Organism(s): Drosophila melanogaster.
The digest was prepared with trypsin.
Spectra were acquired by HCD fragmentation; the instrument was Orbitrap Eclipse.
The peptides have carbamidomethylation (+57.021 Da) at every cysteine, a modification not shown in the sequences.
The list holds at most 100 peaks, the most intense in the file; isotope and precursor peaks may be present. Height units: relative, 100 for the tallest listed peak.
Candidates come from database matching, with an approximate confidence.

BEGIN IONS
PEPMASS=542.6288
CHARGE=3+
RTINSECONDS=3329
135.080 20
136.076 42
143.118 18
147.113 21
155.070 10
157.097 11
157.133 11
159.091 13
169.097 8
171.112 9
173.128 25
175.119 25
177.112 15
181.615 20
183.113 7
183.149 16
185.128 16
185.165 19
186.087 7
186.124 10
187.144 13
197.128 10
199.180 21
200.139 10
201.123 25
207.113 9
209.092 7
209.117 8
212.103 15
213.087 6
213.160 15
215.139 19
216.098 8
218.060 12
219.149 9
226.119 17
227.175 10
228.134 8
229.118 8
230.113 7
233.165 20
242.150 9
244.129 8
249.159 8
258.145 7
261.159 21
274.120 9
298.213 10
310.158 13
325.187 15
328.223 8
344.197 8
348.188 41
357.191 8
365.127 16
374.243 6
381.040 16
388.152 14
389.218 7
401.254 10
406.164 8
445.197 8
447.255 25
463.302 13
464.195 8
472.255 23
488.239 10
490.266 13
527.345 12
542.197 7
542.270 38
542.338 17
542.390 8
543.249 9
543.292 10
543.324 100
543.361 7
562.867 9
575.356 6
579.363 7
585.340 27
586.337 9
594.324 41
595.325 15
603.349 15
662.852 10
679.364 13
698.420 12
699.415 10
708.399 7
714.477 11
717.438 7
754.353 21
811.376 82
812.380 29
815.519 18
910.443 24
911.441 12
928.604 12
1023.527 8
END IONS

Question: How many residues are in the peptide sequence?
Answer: The peptide has 14 residues.

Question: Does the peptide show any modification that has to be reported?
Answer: No, there is none to report.

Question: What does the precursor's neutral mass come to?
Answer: From (m/z − 1.00728) × 3 we get 1624.865 Da.

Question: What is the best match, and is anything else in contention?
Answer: FLQTILVGCFVSNK (confidence 99%)

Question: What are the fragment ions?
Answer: 147.113 y1, 233.165 a2, 244.129 y2-NH3, 261.159 b2, 328.223 internal-TIL, 348.188 y3, 365.127 internal-GCF, 389.218 b3, 447.255 y4, 464.195 internal-VGCF, 472.255 b4-H2O, 490.266 b4, 575.356 a5, 585.340 b5-H2O, 586.337 b5-H2O iso1, 594.324 y5, 595.325 y5 iso1, 603.349 b5, 698.420 b6-H2O, 754.353 y6, 811.376 y7, 812.380 y7 iso1, 910.443 y8, 911.441 y8 iso1, 1023.527 y9

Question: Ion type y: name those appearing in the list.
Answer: y1, y3, y4, y5, y6, y7, y8 and y9.

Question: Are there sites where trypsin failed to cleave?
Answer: Zero.

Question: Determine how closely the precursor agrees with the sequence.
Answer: The m/z calculates to 542.6288, so the error is -0.1 ppm.